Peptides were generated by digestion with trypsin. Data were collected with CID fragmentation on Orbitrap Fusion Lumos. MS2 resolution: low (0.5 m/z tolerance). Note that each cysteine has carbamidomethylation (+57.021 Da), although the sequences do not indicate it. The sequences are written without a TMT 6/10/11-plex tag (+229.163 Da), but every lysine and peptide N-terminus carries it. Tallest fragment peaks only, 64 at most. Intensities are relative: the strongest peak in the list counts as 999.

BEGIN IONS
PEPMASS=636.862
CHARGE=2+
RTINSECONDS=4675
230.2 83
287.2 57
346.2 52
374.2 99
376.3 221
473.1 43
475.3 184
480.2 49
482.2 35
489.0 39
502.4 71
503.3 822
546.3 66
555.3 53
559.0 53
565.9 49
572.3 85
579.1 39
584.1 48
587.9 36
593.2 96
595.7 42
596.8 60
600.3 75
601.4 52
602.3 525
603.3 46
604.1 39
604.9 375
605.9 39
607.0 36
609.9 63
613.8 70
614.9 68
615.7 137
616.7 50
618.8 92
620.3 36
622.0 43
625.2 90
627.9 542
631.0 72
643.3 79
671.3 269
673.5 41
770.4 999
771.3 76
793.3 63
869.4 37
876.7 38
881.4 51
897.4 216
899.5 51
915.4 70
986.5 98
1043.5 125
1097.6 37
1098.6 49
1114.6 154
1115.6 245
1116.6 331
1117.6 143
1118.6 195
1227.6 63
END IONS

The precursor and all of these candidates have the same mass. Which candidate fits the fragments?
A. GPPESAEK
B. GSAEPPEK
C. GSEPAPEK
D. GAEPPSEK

Select C (GSEPAPEK). Matched ions (b and y): 5 for A, 8 for B, 12 for C and 6 for D.

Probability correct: 99%
Peaks accounted for:
  376.3 y1+ +K
  602.3 y3+ +PE
  673.5 y4+ +A
  770.4 y5+ +P
  899.5 y6+ +E
  986.5 y7+ +S
  287.2 b1+ +G
  374.2 b2+ +S
  503.3 b3+ +E
  600.3 b4+ +P
  671.3 b5+ +A
  897.4 b7+ +PE
  881.4 y6-H2O+
  346.2 a2+
  475.3 a3+
  572.3 a4+
  869.4 a7+
  627.9 p-H2O++
  603.3 y3+ M+1
  771.3 y5+ M+1